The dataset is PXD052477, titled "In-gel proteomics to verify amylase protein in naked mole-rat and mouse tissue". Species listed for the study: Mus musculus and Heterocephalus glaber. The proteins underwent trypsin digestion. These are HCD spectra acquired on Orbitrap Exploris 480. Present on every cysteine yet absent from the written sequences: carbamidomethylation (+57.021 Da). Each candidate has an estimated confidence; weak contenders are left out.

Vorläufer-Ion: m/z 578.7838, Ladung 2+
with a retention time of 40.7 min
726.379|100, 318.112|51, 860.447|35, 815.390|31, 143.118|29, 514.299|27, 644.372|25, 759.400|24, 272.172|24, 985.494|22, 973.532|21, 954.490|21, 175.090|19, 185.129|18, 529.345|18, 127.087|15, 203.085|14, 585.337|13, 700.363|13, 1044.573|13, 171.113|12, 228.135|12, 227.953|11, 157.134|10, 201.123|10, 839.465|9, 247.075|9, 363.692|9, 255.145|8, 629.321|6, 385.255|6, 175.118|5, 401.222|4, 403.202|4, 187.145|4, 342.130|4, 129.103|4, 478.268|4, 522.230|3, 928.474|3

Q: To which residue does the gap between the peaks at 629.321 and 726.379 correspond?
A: Spacing 97.058 -> proline (P), residue mass 97.053.

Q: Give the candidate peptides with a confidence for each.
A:
1. AMDIPDELPR (90%)

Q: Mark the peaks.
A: a2 175.090, y1 175.118, b2 203.085, internal MD 247.075, y2-17 255.145, y2 272.172, b3 318.112, internal PDE 342.130, y6^2 363.692, y3 385.255, y4 514.299, y5 629.321, y6 726.379, y7 839.465, y8 954.490

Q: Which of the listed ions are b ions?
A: b2 and b3.